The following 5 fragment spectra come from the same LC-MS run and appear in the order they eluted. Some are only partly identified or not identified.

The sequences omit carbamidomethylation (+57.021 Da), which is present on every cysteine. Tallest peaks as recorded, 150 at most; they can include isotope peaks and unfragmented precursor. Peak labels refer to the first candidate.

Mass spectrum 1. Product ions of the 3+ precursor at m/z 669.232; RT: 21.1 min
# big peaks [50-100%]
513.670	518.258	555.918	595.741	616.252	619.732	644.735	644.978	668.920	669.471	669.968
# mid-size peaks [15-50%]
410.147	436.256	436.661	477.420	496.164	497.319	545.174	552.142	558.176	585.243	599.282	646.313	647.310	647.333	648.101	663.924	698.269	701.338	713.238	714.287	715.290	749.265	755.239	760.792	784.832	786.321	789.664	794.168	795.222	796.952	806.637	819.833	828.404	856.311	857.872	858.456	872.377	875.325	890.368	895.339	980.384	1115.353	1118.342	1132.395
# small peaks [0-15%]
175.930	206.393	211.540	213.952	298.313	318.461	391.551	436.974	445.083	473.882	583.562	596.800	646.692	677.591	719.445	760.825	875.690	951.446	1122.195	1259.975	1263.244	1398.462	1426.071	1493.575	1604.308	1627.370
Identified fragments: 518.258 = y4; 646.313 = y5; 585.243 = b5; 714.287 = b6; 436.661 = y6-17^2; 1115.353 = y7-17; 558.176 = y7-17^2; 856.311 = b7-18; 715.290 = b6+i
Rank 1: FHGDQECY(ph)Y(ph)QDDLR [90%]
Elemental formula: C79H110N22O34P2S
Precursor neutral mass: 2004.674 Da

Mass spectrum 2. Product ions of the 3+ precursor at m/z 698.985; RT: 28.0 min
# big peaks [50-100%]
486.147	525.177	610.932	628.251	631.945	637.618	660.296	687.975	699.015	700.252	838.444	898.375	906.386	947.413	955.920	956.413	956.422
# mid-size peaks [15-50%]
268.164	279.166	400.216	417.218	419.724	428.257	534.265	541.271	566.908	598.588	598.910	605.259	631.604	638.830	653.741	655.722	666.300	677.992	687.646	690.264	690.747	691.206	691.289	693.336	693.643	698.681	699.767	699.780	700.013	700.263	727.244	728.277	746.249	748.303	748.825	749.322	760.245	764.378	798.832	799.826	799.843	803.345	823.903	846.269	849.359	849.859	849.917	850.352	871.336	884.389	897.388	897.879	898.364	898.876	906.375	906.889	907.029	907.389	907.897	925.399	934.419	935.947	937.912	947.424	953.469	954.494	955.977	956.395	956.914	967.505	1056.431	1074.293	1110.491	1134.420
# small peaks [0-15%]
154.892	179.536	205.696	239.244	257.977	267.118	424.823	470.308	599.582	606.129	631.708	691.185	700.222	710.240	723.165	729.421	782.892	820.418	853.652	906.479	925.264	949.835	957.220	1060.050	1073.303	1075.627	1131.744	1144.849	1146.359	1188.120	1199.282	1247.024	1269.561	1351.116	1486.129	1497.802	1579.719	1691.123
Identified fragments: 541.271 = y5; 838.444 = y8; 419.724 = y8^2; 953.469 = y9; 534.265 = y10^2; 748.303 = y13^2; 798.832 = y14^2; 849.359 = y15^2; 906.386 = y16^2; 955.920 = y17^2; 637.618 = y17^3; 820.418 = y8-18; 897.388 = y16-18^2; 897.879 = y16-17^2; 947.413 = y17-17^2; 849.859 = y15^2+i; 898.375 = y16-17^2+i; 898.876 = y16-17^2+2i; 906.889 = y16^2+i; 907.389 = y16^2+2i; 907.897 = y16^2+3i; 956.413 = y17^2+i; 956.914 = y17^2+2i
Rank 1: ALVNTTGY(ph)QNDSPLHDAAK [90%]
Elemental formula: C86H136N25O34P
Precursor neutral mass: 2093.933 Da

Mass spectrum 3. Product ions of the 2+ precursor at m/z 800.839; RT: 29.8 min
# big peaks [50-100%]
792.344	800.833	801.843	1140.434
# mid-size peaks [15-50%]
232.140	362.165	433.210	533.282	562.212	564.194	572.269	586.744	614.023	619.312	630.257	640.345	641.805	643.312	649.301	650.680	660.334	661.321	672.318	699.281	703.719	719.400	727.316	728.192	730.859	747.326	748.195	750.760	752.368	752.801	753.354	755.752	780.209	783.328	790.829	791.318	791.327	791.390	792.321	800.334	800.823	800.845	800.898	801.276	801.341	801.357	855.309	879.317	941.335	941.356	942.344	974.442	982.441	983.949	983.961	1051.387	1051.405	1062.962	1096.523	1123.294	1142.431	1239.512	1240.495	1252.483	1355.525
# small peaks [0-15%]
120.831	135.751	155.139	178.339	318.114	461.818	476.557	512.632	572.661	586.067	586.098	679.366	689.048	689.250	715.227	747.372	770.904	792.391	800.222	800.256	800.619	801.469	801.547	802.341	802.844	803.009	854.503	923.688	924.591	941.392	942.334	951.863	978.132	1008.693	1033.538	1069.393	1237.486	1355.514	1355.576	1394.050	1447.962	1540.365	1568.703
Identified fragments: 232.140 = y2; 941.335 = y7; 1069.393 = y8; 1140.434 = y9; 1239.512 = y10; 727.316 = y12^2; 362.165 = b3; 660.334 = b6; 747.372 = b7; 1051.387 = y8-18; 562.212 = y9-17^2; 643.312 = b6-17; 792.321 = p-17^2; 800.833 = p^2; 942.334 = y7+i
Rank 1: FVDVAQSTYDY(ph)GR [50%]; or FVDVAQSTY(ph)DYGR [45%]
The doubt is over which residue is modified.
Precursor neutral mass: 1599.663 Da

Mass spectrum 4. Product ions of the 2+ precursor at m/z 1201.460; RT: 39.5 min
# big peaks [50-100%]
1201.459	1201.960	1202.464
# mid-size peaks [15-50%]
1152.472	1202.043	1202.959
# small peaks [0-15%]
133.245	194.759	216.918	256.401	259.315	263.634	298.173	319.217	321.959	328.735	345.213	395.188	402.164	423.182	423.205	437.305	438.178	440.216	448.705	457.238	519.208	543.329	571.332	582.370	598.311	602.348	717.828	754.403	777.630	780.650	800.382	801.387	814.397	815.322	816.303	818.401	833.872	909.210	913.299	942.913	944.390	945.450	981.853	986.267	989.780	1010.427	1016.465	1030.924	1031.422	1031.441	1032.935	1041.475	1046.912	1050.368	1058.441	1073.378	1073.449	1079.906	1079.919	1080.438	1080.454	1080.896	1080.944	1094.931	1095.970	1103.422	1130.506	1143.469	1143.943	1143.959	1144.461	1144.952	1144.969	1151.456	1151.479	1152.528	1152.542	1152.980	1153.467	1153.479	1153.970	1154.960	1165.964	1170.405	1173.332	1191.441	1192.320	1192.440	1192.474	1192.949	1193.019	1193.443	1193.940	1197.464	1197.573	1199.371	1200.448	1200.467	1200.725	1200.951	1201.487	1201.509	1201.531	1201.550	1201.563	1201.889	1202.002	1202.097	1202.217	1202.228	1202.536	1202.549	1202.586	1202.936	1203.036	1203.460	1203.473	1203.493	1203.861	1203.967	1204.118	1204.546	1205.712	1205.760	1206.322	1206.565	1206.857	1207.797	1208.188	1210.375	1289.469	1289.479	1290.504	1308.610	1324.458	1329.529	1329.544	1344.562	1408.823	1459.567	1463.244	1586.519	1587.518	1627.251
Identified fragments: 438.178 = y3; 815.322 = y6; 1073.378 = y8; 1289.469 = y10; 981.853 = y15^2; 1079.919 = y17^2; 440.216 = b4; 1329.529 = b11; 1170.405 = y9-18; 423.182 = b4-17; 1197.464 = b10-17; 1152.472 = p-98^2; 1192.440 = p-18^2; 1192.949 = p-17^2; 1201.459 = p^2; 1152.980 = p-98^2+i; 1153.479 = p-98^2+2i; 1193.443 = p-17^2+i; 1193.940 = p-17^2+2i
Rank 1: QDPVTY(ph)ISETDEEDDFMCK [80%]; or QDPVTYIS(ph)ETDEEDDFMCK [5%]
The doubt is over which residue is modified.
Precursor neutral mass: 2400.905 Da

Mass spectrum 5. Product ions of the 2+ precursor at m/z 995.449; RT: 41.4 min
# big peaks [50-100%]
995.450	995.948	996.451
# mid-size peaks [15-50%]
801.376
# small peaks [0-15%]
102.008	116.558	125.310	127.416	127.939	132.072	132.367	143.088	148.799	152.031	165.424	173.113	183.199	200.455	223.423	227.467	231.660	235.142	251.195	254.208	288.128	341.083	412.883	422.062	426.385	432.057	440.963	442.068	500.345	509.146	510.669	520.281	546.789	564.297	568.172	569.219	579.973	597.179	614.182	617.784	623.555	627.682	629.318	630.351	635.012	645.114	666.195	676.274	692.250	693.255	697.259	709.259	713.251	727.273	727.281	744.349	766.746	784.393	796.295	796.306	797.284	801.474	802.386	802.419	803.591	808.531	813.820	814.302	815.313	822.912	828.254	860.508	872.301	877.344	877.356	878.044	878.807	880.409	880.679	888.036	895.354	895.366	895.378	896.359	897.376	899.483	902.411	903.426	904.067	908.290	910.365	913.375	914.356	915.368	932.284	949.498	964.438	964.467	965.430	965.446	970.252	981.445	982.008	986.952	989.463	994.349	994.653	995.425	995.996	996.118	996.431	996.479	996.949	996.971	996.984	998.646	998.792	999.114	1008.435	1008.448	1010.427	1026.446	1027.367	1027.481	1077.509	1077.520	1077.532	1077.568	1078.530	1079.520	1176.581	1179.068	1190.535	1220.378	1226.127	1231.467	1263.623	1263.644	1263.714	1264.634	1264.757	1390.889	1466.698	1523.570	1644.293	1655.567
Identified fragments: 629.318 = y5; 744.349 = y6; 801.376 = y7; 964.438 = y8; 1077.520 = y9; 1176.581 = y10; 1263.623 = y11; 902.411 = y15^2; 614.182 = b5; 727.273 = b6; 814.302 = b7; 913.375 = b8; 1026.446 = b9; 509.146 = b4-18; 709.259 = b6-18; 796.295 = b7-18; 895.354 = b8-18; 1008.448 = b9-18; 986.952 = p-17^2; 995.450 = p^2; 802.386 = y7+i; 995.948 = p^2+i; 1078.530 = y9+i; 1264.634 = y11+i
Rank 1: EGPY(ph)SISVLYGDEEVPR [99%]
Elemental formula: C85H129N20O33P
Precursor neutral mass: 1988.883 Da

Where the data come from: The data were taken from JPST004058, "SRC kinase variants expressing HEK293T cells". The sample is from Homo sapiens. Conditions of this sample: strain: HEK293T; material: cell lysate; extract: TiO2 phosphopeptide enrichment. Digested with trypsin.